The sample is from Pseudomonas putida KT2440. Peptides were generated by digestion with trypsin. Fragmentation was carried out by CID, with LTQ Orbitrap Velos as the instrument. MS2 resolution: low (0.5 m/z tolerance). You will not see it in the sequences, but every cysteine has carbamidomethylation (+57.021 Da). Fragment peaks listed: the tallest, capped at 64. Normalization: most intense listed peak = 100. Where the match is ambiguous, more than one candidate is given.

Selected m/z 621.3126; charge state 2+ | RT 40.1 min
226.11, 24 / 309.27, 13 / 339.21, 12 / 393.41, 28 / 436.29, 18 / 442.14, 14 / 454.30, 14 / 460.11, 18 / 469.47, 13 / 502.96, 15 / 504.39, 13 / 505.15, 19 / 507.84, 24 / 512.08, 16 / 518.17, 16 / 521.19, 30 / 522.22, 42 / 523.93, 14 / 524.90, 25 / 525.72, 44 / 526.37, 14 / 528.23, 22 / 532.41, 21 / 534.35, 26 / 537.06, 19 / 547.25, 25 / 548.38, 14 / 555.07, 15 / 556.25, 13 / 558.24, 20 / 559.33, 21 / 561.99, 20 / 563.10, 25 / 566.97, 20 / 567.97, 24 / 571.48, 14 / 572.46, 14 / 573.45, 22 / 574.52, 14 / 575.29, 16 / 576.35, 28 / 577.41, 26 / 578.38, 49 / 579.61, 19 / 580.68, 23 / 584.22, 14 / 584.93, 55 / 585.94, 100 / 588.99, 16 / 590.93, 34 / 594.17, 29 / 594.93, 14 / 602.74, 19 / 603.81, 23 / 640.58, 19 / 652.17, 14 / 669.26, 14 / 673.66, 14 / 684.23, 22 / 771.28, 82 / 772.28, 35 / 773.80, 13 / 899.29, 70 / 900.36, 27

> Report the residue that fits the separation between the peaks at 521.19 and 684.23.
For a gap of 163.04, the match is tyrosine (Y), with residue mass 163.06.

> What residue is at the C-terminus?
Arginine (R)

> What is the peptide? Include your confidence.
VGSVQSYQFAR
Match confidence: 0.99

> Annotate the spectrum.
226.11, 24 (b3-H2O) / 309.27, 13 (?) / 339.21, 12 (?) / 393.41, 28 (?) / 436.29, 18 (?) / 442.14, 14 (?) / 454.30, 14 (?) / 460.11, 18 (?) / 469.47, 13 (?) / 502.96, 15 (?) / 504.39, 13 (?) / 505.15, 19 (?) / 507.84, 24 (?) / 512.08, 16 (?) / 518.17, 16 (?) / 521.19, 30 (y4) / 522.22, 42 (?) / 523.93, 14 (?) / 524.90, 25 (?) / 525.72, 44 (?) / 526.37, 14 (?) / 528.23, 22 (?) / 532.41, 21 (?) / 534.35, 26 (?) / 537.06, 19 (?) / 547.25, 25 (?) / 548.38, 14 (?) / 555.07, 15 (?) / 556.25, 13 (?) / 558.24, 20 (b6) / 559.33, 21 (?) / 561.99, 20 (?) / 563.10, 25 (?) / 566.97, 20 (?) / 567.97, 24 (?) / 571.48, 14 (?) / 572.46, 14 (?) / 573.45, 22 (?) / 574.52, 14 (?) / 575.29, 16 (?) / 576.35, 28 (?) / 577.41, 26 (?) / 578.38, 49 (?) / 579.61, 19 (?) / 580.68, 23 (?) / 584.22, 14 (?) / 584.93, 55 (?) / 585.94, 100 (?) / 588.99, 16 (?) / 590.93, 34 (?) / 594.17, 29 (?) / 594.93, 14 (?) / 602.74, 19 (?) / 603.81, 23 (?) / 640.58, 19 (?) / 652.17, 14 (?) / 669.26, 14 (?) / 673.66, 14 (?) / 684.23, 22 (y5) / 771.28, 82 (y6) / 772.28, 35 (y6 isotope) / 773.80, 13 (?) / 899.29, 70 (y7) / 900.36, 27 (y7 isotope)

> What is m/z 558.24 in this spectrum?
The peak at m/z 558.24 comes from b6, that is, the first 6 residues (VGSVQS), charge 1+.